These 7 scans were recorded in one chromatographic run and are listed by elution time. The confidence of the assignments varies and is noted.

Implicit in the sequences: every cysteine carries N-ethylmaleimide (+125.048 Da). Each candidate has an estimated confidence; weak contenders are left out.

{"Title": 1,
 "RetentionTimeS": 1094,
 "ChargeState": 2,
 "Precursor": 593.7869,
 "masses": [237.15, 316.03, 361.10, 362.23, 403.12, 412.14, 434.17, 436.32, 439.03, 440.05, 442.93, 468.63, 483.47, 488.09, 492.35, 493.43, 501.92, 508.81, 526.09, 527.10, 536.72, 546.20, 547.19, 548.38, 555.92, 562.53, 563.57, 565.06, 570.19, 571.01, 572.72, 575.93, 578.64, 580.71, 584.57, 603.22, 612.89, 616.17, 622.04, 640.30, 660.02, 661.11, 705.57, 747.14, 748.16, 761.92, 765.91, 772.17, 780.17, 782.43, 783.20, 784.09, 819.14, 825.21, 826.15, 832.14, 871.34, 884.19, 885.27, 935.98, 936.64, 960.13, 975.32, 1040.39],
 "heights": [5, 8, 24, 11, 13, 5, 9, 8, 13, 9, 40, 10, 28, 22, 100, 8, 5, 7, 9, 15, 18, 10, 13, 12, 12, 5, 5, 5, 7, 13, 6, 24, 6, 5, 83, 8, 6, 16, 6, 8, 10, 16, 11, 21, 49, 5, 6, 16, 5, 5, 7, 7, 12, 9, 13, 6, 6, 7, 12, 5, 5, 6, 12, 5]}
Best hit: QYFSGGANSVR as its M+1 isotope, 95%
Explained intensity: 24%
Backbone bonds with an ion: 5 of 10
What each peak is: y3+ +SVR at 361.10; y5+ +AN at 546.20; y6+ +G at 603.22; y7+ +G at 660.02; y8+ +S at 747.14; b3+ +QYF at 439.03; b4+ +S at 526.09; b6+ +GG at 640.30; b8+ +AN at 825.21; y10-NH3+ at 1040.39; b5-H2O+ at 565.06; b6-H2O+ at 622.04; parent-H2O++ at 584.57

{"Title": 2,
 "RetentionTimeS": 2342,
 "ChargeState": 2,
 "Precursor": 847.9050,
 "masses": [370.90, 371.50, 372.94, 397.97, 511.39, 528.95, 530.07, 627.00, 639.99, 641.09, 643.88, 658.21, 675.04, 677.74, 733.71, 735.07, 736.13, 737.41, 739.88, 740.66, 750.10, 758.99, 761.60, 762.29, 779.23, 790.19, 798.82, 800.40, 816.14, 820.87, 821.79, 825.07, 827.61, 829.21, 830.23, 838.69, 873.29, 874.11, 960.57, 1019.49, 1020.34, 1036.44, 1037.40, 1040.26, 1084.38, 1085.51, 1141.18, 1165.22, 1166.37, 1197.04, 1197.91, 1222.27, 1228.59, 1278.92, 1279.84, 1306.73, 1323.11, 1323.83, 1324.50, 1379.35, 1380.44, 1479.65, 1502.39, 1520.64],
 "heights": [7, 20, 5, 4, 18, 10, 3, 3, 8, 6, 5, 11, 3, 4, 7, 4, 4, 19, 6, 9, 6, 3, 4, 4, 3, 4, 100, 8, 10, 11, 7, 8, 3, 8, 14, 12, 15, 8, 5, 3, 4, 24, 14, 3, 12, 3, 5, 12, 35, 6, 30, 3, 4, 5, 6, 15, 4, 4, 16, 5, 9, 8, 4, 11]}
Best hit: SQVTIEYDDN(deam)GTPVR, 80% / SQVTIEYDDNGTPVR as its M+1 isotope, 10%
What each peak is (best match): y10+ at 1166.37; y12+ +TI at 1380.44; y13+ +V at 1479.65; y13++ at 740.66; b6+ at 658.21; b12+ at 1324.50; b14+ +PV at 1520.64; y9-NH3+ at 1020.34; b4-H2O+ at 397.97; b5-H2O+ or y5-H2O+ at 511.39; y5+ or b5+ at 528.95; y11++ or b6-H2O+ at 639.99; parent-H2O++ at 838.69

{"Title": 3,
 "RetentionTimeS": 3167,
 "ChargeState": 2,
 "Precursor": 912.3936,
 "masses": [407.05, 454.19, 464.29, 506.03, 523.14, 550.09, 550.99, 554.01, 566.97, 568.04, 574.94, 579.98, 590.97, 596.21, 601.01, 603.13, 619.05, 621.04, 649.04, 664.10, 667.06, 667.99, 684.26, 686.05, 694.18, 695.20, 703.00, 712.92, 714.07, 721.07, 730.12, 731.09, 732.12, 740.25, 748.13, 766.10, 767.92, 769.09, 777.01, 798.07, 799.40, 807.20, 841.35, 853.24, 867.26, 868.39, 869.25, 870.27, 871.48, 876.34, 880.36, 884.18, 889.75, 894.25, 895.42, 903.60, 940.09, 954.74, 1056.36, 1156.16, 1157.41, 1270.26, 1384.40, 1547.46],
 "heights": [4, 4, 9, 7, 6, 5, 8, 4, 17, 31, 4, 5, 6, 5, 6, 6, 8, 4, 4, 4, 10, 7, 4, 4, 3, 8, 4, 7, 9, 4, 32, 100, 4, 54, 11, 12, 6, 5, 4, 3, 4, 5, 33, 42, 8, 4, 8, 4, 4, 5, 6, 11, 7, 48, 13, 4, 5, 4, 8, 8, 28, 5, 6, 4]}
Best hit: unknown

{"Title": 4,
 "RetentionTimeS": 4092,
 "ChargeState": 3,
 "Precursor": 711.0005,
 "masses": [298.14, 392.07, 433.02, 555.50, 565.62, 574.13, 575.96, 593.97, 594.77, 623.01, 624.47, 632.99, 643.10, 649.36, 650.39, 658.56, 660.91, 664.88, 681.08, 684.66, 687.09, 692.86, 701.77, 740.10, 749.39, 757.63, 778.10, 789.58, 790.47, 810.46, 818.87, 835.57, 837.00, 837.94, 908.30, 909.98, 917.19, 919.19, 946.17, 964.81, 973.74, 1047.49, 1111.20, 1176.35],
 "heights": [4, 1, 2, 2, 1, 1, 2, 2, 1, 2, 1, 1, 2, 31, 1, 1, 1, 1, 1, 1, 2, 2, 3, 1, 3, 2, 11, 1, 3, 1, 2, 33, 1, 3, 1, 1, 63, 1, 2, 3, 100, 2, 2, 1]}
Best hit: AILYDGSYHPVDSSEMAFK as its M+1 isotope, 90%
Explained intensity: 81%
Backbone bonds with an ion: 6 of 18
What each peak is: y13++ at 749.39; y14++ +G at 778.10; y15++ +D at 835.57; y16++ +Y at 917.19; y17++ +L at 973.74; y17+++ at 649.36; y18+++ +I at 687.09; b3+ +AIL at 298.14

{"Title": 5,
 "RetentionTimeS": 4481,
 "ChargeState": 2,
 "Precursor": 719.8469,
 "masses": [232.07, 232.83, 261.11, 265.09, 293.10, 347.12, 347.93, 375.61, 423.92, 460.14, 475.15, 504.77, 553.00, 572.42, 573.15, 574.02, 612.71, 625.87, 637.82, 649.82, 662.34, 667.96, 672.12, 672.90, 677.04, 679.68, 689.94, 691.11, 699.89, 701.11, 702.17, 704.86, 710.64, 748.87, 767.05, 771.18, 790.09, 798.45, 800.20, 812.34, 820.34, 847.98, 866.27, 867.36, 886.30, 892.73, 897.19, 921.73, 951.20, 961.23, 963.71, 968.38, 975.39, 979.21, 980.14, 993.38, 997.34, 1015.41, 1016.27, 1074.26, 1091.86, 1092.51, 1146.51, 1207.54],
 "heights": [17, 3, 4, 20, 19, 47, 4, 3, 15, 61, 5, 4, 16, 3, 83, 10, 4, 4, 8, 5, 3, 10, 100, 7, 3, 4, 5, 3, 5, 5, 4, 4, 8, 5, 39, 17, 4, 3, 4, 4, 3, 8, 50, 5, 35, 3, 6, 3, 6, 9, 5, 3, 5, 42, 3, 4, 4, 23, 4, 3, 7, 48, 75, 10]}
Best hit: YEMQ(deam)DVVIIDGR, 99%
Error: -1.2 ppm
Explained intensity: 82%
Backbone bonds with an ion: 9 of 11
What each peak is: y2+ +GR at 232.07; y3+ +D at 347.12; y4+ +I at 460.14; y5+ +I at 573.15; y6+ +V at 672.12; y7+ +V at 771.18; y8+ +D at 886.30; y9+ +Q(deam) at 1015.41; y10+ +M at 1146.51; b2+ +YE at 293.10; b3+ +M at 423.92; b4+ +Q(deam) at 553.00; b5+ +D at 667.96; b6+ +V at 767.05; b7+ +V at 866.27; b8+ +I at 979.21; b9+ +I at 1092.51; b10+ +D at 1207.54; y9-H2O+ at 997.34; b8-H2O+ at 961.23; b9-H2O+ at 1074.26; a2+ at 265.09; parent-H2O++ at 710.64; y5+ 13C at 574.02; b7+ 13C at 867.36; b8+ 13C at 980.14; y9+ 13C at 1016.27

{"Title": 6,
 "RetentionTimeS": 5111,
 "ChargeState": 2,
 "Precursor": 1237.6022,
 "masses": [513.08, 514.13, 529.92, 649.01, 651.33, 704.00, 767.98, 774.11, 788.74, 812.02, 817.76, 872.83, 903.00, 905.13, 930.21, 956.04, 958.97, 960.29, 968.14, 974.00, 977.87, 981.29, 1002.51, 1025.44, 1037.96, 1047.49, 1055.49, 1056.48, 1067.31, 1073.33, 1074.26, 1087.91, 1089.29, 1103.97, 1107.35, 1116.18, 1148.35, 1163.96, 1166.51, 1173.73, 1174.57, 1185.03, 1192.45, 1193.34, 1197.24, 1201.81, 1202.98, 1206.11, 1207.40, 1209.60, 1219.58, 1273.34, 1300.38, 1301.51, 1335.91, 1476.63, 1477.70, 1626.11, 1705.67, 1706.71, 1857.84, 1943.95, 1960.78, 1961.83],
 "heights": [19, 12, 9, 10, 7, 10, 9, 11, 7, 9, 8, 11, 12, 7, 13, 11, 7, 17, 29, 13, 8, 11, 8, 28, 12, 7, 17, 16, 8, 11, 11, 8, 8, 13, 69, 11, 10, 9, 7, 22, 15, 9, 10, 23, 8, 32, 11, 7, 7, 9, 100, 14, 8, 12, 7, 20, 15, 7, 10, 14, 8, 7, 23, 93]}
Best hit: FLHDPSATQGFVGCALSSNIQR as its M+1 isotope, 70% / FLHDPSATQ(deam)GFVGCALSSNIQR, 25%
What each peak is (best match): y10+ at 1173.73; y13+ +GFV at 1476.63; y15+ +TQ at 1705.67; y18+ +PSA at 1960.78; y18++ at 981.29; y20++ +HD at 1107.35; b4+ at 513.08; b11+ at 1201.81; b12+ +V at 1300.38; y10+ 13C at 1174.57; b11+ 13C at 1202.98; y13+ 13C at 1477.70; y15+ 13C at 1706.71

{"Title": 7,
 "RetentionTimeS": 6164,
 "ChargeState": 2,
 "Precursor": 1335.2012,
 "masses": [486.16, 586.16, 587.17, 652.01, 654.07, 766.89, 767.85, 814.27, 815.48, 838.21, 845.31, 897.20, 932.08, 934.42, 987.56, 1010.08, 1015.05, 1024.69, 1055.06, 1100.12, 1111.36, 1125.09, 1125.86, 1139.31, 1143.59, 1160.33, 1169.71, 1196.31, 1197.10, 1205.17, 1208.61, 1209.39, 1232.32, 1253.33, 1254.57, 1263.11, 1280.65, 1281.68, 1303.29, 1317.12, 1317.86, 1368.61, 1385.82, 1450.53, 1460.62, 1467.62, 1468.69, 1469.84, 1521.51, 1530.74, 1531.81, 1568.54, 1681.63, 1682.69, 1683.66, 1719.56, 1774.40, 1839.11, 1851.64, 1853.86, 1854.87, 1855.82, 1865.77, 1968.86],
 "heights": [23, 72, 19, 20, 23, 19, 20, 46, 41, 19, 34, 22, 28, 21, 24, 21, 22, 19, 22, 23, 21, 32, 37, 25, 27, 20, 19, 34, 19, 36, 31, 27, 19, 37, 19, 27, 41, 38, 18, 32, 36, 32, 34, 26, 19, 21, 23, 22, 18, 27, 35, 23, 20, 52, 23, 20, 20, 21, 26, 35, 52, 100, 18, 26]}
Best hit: REEAPAIQN(deam)QAASTTLGDIDALAALK as its M+1 isotope, 50% / REEAPAIQ(deam)NQAASTTLGDIDALAALK as its M+1 isotope, 5% / REEAPAIQNQ(deam)AASTTLGDIDALAALK as its M+1 isotope, 5%
What each peak is (best match): y6+ at 586.16; y8+ +ID at 814.27; y16+ at 1530.74; b4+ at 486.16; b6+ +PA at 654.07; b12+ at 1280.65; b14+ +ST at 1468.69; b16+ +TL at 1682.69; b18+ +GD at 1854.87; b23++ at 1169.71; b24++ +A at 1205.17; b14-H2O+ at 1450.53; y6+ 13C at 587.17; b12+ 13C at 1281.68; b14+ 13C at 1469.84; b16+ 13C at 1683.66

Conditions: The proteins were cleaved with trypsin. Instrument = Orbitrap Fusion Lumos; fragmentation = CID. MS2 resolution: low (0.5 m/z tolerance).